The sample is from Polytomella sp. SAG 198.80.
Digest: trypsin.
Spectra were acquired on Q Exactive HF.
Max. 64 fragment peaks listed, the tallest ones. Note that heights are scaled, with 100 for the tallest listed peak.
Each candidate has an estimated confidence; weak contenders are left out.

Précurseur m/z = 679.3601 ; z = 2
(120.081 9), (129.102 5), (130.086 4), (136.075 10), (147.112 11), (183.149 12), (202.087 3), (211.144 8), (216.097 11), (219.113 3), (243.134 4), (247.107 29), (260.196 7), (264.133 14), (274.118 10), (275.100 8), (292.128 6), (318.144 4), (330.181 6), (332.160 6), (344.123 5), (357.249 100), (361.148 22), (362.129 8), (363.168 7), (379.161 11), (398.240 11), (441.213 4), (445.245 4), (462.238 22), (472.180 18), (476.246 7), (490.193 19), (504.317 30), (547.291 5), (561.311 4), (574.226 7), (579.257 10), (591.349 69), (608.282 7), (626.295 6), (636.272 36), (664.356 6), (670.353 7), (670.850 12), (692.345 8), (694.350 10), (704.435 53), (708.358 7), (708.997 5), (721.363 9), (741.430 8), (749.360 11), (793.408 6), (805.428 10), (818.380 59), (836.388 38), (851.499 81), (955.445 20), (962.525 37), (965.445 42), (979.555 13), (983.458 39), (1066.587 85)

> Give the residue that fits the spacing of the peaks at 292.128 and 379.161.
Between the peaks lies a gap of 87.033, matching serine (S), for which the residue mass is 87.032.

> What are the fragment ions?
147.112  y1 +K
260.196  y2 +I
357.249  y3 +P
504.317  y4 +F
591.349  y5 +S
704.435  y6 +I
851.499  y7 +F
979.555  y8 +Q
1066.587  y9 +S
292.128  b2 +QY
379.161  b3 +S
129.102  y1-H2O
130.086  y1-NH3
962.525  y8-NH3
274.118  b2-H2O
275.100  b2-NH3
361.148  b3-H2O
362.129  b3-NH3
490.193  b4-NH3
636.272  b5-H2O
749.360  b6-H2O
836.388  b7-H2O
983.458  b8-H2O
264.133  a2
670.353  precursor-H2O++
670.850  precursor-NH3++
183.149  internal PI-CO
211.144  internal PI
216.097  internal SQ
332.160  internal SFP
363.168  internal SQF
445.245  internal ISFP
476.246  internal SQFI
120.081  immonium F
136.075  immonium Y

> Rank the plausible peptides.
* QYSQFISFPIK, 99%

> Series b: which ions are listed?
b2 and b3.

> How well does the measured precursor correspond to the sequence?
From the calculated m/z, 679.3612, an error of -1.6 ppm follows.

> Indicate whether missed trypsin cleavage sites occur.
No site was missed.

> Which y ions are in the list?
y1, y2, y3, y4, y5, y6, y7, y8 and y9.